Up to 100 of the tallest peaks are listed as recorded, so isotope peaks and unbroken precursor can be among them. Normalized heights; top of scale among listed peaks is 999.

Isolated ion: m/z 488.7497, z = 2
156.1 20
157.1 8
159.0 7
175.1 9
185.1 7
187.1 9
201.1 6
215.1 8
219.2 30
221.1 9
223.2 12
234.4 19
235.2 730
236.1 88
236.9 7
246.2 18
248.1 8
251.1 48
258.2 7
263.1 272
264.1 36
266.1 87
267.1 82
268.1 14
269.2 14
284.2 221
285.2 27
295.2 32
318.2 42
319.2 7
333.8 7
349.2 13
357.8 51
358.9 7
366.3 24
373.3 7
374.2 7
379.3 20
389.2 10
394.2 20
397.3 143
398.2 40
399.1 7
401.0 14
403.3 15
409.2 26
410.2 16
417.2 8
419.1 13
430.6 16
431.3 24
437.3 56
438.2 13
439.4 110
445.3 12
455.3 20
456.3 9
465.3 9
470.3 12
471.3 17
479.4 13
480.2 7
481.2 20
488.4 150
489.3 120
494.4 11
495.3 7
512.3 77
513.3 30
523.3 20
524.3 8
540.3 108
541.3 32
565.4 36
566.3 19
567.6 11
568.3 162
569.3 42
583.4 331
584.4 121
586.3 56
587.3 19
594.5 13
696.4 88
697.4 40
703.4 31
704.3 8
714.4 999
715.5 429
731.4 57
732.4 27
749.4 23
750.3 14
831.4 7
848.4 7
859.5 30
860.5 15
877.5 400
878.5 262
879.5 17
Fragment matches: y2 +HK 284.2 | y3 +L 397.3 | y4 +D 512.3 | y5 +A 583.4 | y6 +M 714.4 | y6^2+ 357.8 | y7 +Y 877.5 | y7^2+ 439.4 | b2 +VY 263.1 | b3 +M 394.2 | y2-18 266.1 | y5-18 565.4 | y6-18 696.4 | y7-18 859.5 | a2 235.2 | a3 366.3 | a4 437.3 | y3 M+1 398.2 | y4 M+1 513.3 | y5 M+1 584.4 | y6 M+1 715.5 | y7 M+1 878.5
Hits:
1. VYMADLHK - firm, 99%
Mods: none
Molecular formula: C44H69N11O12S
Precursor mass error: +0.1 ppm
Bonds covered: 6 of 7
Order taken from the database: H7-K8

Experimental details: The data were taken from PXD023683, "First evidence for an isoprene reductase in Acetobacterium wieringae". Sample details: organism: enrichment culture (Acetobacterium wieringae and Comamonas sp.); material: cells; medium: H2/bicarbonate minimal medium; treatment: isoprene; time: 10 days. Peptides were produced with trypsin as the protease. Instrument used: Orbitrap Fusion Lumos. Fragmentation used: HCD. Fragments were measured at unit resolution, so match them within 0.5 m/z.